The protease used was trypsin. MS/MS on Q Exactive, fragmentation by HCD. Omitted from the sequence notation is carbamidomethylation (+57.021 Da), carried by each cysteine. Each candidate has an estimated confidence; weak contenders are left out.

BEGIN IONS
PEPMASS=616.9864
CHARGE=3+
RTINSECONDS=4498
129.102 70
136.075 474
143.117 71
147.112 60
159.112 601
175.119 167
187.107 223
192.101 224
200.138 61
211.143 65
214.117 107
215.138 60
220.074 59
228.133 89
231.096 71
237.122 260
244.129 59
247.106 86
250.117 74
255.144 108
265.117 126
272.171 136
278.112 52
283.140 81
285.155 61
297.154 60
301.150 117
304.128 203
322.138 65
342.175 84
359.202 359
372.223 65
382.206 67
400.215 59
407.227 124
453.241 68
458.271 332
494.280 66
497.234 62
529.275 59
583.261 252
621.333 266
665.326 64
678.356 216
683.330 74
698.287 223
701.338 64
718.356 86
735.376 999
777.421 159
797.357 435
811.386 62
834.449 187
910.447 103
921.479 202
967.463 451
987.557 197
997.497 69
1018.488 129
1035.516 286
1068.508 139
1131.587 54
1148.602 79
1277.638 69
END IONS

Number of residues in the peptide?
Its length is 18 residues.

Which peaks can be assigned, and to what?
136.075: immonium Y
159.112: a2+
175.119: y1+
187.107: b2+
200.138: int(IN-CO)
214.117: int(VN)
228.133: int(IN)
231.096: int(TE)
244.129: b3+
250.117: int(NY-CO)
255.144: y2-NH3+
272.171: y2+
278.112: int(NY)
283.140: b4-H2O+
285.155: int(GGVA)
301.150: b4+
342.175: y3-NH3+
359.202: y3+
372.223: a5+
382.206: b5-H2O+
400.215: b5+
453.241: b6-H2O+
458.271: y4+
621.333: y5+
683.330: b8-H2O+
701.338: b8+
718.356: y6-NH3+
735.376: y6+
834.449: y7+
921.479: y8+
997.497: b11-H2O+
1018.488: y9-NH3+
1035.516: y9+
1148.602: y10+
1277.638: y11+

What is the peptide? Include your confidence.
SVGGVATEINSVNYVSPR (secure, 99%)

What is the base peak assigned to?
At m/z 735.376 the ion is y6+, which denotes the last 6 residues (NYVSPR), charge 1+.